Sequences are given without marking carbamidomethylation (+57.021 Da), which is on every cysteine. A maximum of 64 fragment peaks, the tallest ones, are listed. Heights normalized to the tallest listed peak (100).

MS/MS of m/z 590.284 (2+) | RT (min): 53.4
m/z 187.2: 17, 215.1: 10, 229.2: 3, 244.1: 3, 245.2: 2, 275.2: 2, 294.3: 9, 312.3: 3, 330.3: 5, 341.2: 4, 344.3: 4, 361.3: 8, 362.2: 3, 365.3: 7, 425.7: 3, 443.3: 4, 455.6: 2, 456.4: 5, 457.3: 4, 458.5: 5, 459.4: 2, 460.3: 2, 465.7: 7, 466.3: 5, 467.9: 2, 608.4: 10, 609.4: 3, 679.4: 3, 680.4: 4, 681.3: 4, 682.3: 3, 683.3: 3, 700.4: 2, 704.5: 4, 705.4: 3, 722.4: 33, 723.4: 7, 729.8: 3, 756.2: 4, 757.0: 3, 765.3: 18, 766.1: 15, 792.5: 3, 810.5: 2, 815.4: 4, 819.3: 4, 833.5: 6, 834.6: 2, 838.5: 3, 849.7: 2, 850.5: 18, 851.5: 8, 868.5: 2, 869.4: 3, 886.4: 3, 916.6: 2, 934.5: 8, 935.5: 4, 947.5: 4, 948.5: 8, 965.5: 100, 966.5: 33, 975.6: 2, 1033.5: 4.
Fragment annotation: {"965.5": "y_8+", "722.4": "y_6+", "966.5": "y_8+ iso1", "850.5": "y_7+", "187.2": "a_2+", "215.1": "b_2+", "608.4": "y_5+", "294.3": "y_2+", "948.5": "y_8-NH3+", "851.5": "y_7+ iso1", "723.4": "y_6+ iso1", "365.3": "y_3+", "833.5": "y_7-NH3+", "330.3": "b_3+", "815.4": "b_7+", "1033.5": "b_9+", "947.5": "y_8-H2O+", "704.5": "y_6-H2O+", "609.4": "y_5+ iso1", "869.4": "b_8-NH3+", "312.3": "b_3-H2O+", "886.4": "b_8+", "868.5": "b_8-H2O+", "700.4": "b_6+", "834.6": "y_7-NH3+ iso1"}
Rank 1: TLDQNQDAFK
Confidence: 99%
Could also be: none in contention
PTMs: none
Matched intensity: 65%
Precursor neutral mass: 1178.553 Da
Order not shown by the fragments: T1-L2

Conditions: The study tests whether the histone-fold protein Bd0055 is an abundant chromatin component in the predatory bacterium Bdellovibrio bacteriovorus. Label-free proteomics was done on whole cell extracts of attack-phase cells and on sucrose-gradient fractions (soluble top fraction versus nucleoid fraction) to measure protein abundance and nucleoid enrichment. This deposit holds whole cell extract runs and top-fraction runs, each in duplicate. The sample: organism: Bdellovibrio bacteriovorus; material: cells; extract: sucrose gradient top fraction (soluble cytosolic proteins); method: LTQ Orbitrap Velos, CID, 120 min stepped gradient. Cleavage enzyme: trypsin. The spectra were recorded with CID fragmentation. MS2 resolution: low (0.5 m/z tolerance).